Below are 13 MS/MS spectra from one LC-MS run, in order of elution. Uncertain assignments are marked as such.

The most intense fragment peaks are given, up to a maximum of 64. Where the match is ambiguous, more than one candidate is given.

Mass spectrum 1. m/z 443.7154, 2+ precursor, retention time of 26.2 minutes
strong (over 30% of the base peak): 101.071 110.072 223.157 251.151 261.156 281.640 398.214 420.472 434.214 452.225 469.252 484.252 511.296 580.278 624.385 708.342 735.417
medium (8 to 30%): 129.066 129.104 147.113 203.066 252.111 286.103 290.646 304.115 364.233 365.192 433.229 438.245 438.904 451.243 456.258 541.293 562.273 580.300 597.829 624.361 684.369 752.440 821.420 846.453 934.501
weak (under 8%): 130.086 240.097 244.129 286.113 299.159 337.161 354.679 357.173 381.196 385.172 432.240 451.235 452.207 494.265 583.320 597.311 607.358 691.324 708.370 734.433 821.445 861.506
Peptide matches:
1. SDTVPS(fo)PR | 0.35
Ions assigned: y4 484.252 | y5 583.320 | y6 684.369 | b2 203.066 | b3 304.115 | b3-H2O 286.103 | b4-H2O 385.172

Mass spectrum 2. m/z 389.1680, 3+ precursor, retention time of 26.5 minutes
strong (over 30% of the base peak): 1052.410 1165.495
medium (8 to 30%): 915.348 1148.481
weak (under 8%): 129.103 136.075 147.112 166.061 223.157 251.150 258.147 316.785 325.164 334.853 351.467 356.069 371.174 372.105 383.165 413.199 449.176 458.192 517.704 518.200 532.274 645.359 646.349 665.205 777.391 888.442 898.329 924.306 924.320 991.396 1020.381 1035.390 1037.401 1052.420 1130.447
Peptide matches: unassigned

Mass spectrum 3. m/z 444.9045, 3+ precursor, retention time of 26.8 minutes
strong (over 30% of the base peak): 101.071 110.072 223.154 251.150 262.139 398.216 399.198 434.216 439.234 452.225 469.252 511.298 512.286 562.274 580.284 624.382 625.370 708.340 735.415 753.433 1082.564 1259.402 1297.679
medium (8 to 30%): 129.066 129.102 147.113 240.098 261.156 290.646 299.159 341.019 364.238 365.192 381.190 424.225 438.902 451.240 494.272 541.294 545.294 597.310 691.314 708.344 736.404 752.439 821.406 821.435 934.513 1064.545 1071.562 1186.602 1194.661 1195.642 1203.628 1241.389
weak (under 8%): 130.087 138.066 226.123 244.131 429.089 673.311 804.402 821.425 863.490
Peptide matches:
1. HLGGSQQLLHNK picked at isotope +1 | 0.50
2. HLGGSQQLLHN(deam)K | 0.35
Either deamidation, or the instrument picked a heavier isotope.
Ions assigned (best match): y1 147.113 | y2 261.156 | y3 398.216 | y4 511.298 | y5 624.382 | y6 752.439 | y10++ 541.294 | y11 1194.661 | b2 251.150 | b4 365.192 | b5 452.225 | b6 580.284 | b6++ 290.646 | b7 708.344 | b8 821.425 | b9 934.513 | b10 1071.562 | y1-H2O 129.102 | y1-NH3 130.087 | y2-NH3 244.131 | y3-NH3 381.190 | y4-NH3 494.272 | y6-NH3 735.415 | y10-NH3 1064.545 | b5-H2O 434.216 | b6-H2O 562.274 | b7-NH3 691.314 | b8-NH3 804.402 | a2 223.154 | p-NH3+++ 438.902 | imm. Q 101.071 | imm. H 110.072 | p-NH3+++ isotope 439.234

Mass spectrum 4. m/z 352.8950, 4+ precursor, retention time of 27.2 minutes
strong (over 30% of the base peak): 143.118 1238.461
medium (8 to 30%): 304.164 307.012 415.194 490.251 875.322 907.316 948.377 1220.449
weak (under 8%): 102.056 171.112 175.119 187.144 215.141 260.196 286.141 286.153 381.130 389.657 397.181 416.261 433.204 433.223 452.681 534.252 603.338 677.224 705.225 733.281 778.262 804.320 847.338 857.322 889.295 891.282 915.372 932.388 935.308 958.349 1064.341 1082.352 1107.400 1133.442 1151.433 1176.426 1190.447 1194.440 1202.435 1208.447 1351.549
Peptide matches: unidentified

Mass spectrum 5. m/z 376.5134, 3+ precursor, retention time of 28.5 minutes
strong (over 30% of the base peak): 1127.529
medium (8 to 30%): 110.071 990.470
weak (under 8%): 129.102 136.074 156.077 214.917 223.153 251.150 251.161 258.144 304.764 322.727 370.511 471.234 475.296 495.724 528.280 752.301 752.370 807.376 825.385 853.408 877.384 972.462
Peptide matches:
1. HLAELNHQK with a potassium ion in place of a proton (+37.956 Da); the site is not settled | 0.40
Ions assigned: y7 877.384 | y8 990.470 | b2 251.150 | y1-H2O 129.102 | y2-NH3 258.144 | y8-H2O 972.462 | a2 223.153 | p-H2O+++ 370.511 | p 1127.529 | imm. H 110.071

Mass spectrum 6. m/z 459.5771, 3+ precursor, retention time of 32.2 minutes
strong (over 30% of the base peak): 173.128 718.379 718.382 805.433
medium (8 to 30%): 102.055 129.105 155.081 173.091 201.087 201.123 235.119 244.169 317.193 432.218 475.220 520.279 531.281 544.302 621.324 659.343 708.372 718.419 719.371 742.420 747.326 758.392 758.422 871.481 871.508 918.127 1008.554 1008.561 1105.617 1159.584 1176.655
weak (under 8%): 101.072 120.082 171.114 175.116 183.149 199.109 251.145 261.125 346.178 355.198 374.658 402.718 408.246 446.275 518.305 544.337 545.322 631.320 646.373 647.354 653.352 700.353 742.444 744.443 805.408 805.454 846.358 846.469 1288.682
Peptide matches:
1. AEAPHLVQVDAAR | 0.99
Elemental formula: C59H97N19O19
Explained intensity: 32%
Specificity: one end was not made by the enzyme
Ions assigned: y1 175.116 | y3 317.193 | y4 432.218 | y5 531.281 | y6 659.343 | y7 758.422 | y8 871.508 | y9 1008.561 | y10 1105.617 | y11 1176.655 | y12++ 653.352 | b2 201.087 | b7 718.382 | y10-H2O++ 544.302 | y12-NH3 1288.682 | a2 173.091 | imm. Q 101.072 | imm. E 102.055

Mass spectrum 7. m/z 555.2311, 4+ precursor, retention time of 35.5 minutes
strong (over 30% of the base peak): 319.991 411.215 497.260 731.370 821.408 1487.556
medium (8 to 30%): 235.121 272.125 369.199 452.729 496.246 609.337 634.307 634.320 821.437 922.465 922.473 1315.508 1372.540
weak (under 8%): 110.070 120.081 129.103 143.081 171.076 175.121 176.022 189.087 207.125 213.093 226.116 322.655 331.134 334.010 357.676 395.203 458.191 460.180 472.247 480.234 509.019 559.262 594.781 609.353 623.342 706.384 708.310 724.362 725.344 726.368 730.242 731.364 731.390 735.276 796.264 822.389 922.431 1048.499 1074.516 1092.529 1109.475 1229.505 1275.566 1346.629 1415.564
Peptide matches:
1. GDGTFVDAAASAGVDDPHQHGR with a calcium ion in place of two protons (+37.947 Da) (unlocalised) | 0.90
Ions assigned: y1 175.121 | y3 369.199 | y4 497.260 | y5 634.320 | y6 731.370 | y10++ 559.262 | y11++ 594.781 | y12 1275.566 | y13 1346.629 | b7 730.242 | b15 1372.540 | b16 1487.556 | y4-NH3 480.234 | y6-NH3++ 357.676 | b5-H2O 460.180 | p++ 1109.475 | internal GVD 272.125 | imm. H 110.070 | imm. F 120.081

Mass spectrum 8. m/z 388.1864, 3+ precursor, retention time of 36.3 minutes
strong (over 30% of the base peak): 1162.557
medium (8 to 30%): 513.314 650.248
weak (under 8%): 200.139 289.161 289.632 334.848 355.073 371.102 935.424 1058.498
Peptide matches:
1. NLPATDPLQR plus a calcium ion in place of two protons (+37.947 Da), site not determined | 0.40
Ions assigned: y4 513.314 | y8 935.424 | b6 650.248 | a2 200.139 | p 1162.557

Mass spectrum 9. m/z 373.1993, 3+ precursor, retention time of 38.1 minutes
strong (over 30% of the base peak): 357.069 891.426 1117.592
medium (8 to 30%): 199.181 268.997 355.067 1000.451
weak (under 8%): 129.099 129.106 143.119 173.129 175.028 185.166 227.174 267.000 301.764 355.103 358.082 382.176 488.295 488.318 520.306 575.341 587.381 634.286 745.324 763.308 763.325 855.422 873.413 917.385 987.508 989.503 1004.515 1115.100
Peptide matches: unassigned

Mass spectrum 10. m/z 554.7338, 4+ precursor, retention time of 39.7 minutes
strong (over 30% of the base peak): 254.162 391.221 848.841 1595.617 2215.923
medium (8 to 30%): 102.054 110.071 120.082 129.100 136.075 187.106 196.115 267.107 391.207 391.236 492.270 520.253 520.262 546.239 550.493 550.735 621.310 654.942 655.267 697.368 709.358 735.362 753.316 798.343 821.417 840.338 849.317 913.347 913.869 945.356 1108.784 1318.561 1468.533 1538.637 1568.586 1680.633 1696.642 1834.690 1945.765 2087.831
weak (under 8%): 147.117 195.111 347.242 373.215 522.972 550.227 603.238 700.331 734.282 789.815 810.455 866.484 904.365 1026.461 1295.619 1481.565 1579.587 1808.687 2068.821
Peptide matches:
1. RPHETGGYMLEC(cam)VC(cam)LGNGK with a calcium ion in place of two protons (+37.947 Da) (unlocalised) | 0.40
Ions assigned: y12 1481.565 | y13 1538.637 | y14 1595.617 | y15++ 848.841 | y16++ 913.347 | y17+++ 654.942 | b2 254.162 | b3 391.221 | b3++ 196.115 | b4 520.262 | b5 621.310 | b7 735.362 | b11++ 655.267 | y2-NH3 187.106 | y14-NH3++ 789.815 | y15-NH3++ 840.338 | y16-NH3 1808.687 | y16-H2O++ 904.365 | y17-NH3 1945.765 | b3-H2O 373.215 | a4 492.270 | p-H2O++++ 550.227 | p-NH3++++ 550.493 | p 2215.923 | internal HE 267.107 | imm. E 102.054 | imm. H 110.071 | imm. Y 136.075

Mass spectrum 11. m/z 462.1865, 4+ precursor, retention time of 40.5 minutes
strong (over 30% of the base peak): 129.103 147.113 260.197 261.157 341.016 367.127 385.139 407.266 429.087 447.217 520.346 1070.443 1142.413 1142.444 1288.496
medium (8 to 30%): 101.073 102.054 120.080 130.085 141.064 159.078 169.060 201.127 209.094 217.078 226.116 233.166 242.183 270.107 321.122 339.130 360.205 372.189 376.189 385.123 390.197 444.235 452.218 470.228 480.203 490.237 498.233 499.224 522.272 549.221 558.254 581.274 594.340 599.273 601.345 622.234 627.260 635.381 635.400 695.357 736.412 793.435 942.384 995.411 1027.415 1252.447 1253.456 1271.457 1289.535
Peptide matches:
1. SNLC(cam)ALC(cam)IGDEQGENK with a calcium ion in place of two protons (+37.947 Da); the site is not settled | 0.40
Ions assigned: y1 147.113 | y2 261.157 | y3 390.197 | y4 447.217 | y9 1027.415 | b10 1142.413 | b11 1271.457 | y1-H2O 129.103 | y1-NH3 130.085 | y3-H2O 372.189 | y5-NH3 558.254 | b11-H2O 1253.456 | imm. E 102.054

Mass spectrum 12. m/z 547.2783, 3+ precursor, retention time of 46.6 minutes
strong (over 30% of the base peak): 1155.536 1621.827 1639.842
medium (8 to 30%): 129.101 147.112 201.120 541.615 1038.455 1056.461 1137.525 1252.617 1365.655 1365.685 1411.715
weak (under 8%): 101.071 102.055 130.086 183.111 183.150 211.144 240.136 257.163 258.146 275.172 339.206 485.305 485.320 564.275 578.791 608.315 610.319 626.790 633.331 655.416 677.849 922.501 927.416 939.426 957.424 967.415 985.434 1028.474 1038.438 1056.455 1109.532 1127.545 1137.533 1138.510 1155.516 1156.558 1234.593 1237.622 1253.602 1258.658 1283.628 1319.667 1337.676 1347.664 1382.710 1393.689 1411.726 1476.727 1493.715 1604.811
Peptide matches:
1. EVGPPLPQEAVPLQK with a potassium ion in place of a proton (+37.956 Da); the site is not settled | 0.90
Ions assigned: y1 147.112 | y2 275.172 | y4 485.305 | y6 655.416 | y12++ 677.849 | y13 1411.726 | b9 985.434 | b10 1056.461 | b11 1155.536 | b12 1252.617 | b13 1365.685 | b14 1493.715 | y1-H2O 129.101 | y1-NH3 130.086 | y12-NH3 1337.676 | y13-H2O 1393.689 | b9-H2O 967.415 | b10-H2O 1038.455 | b11-H2O 1137.533 | b11-NH3 1138.510 | b12-H2O 1234.593 | b13-H2O 1347.664 | b14-NH3 1476.727 | a1 102.055 | a2 201.120 | a3 258.146 | a10 1028.474 | a11 1127.545 | p-NH3+++ 541.615 | p 1639.842 | imm. Q 101.071

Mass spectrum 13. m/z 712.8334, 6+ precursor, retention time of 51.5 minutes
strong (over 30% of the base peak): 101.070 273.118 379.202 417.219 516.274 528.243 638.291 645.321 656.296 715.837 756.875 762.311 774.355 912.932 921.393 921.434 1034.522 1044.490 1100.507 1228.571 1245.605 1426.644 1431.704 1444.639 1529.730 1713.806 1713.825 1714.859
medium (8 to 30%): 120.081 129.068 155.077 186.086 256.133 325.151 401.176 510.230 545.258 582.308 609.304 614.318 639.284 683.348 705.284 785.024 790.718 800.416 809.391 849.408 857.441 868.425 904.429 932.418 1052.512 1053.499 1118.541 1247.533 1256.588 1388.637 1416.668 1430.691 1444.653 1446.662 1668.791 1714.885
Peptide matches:
1. TPFVTHPGYDTGNGIQLPGTSGQQPSVGQQM(cam)IFEEHGFR | 0.30
Ions assigned: y3 379.202 | y4 516.274 | y5 645.321 | y6 774.355 | y7 921.434 | y8 1034.522 | b6 683.348 | b14 1444.653 | y13-NH3++ 809.391 | y22-H2O++ 1228.571 | b14-H2O 1426.644 | b16-NH3 1668.791 | a14 1416.668 | internal PGT 256.133 | internal PGTSGQ 528.243 | internal PFVTH 582.308 | imm. F 120.081

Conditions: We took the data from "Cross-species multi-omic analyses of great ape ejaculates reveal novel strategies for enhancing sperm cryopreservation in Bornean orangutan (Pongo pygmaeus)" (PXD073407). The study's record names Pan troglodytes and Pongo pygmaeus. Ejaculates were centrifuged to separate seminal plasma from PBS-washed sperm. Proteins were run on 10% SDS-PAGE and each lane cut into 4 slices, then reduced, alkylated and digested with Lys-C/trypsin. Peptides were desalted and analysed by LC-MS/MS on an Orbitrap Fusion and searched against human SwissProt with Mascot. Sample conditions: material: seminal plasma. Protease used: trypsin. Instrument used: Orbitrap Fusion.